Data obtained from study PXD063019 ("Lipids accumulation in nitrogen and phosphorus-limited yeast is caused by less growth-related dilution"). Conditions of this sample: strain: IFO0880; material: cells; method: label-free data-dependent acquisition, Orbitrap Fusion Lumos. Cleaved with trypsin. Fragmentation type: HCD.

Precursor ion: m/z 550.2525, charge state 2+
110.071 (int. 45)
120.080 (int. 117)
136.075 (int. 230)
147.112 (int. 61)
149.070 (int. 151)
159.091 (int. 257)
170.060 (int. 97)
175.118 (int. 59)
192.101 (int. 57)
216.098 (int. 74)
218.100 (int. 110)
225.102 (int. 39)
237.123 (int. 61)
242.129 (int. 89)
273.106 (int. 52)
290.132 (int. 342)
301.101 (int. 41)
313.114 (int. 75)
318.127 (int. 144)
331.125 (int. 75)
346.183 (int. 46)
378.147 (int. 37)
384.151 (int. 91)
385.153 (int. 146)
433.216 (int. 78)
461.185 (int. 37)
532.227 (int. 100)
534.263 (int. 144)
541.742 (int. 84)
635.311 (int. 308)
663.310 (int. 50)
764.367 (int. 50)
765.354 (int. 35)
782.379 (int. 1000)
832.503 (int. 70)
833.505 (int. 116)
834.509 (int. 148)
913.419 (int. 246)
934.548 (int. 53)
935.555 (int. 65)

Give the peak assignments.
175.118,y1
346.183,y3
433.216,y4
534.263,y5
635.311,y6
782.379,y7
913.419,y8
318.127,b2
764.367,y7-H2O
765.354,y7-NH3
290.132,a2
541.742,parent-NH3++
120.080,immonium F
159.091,immonium W

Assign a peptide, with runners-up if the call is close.
WMFTTSGNR (prob. 99%)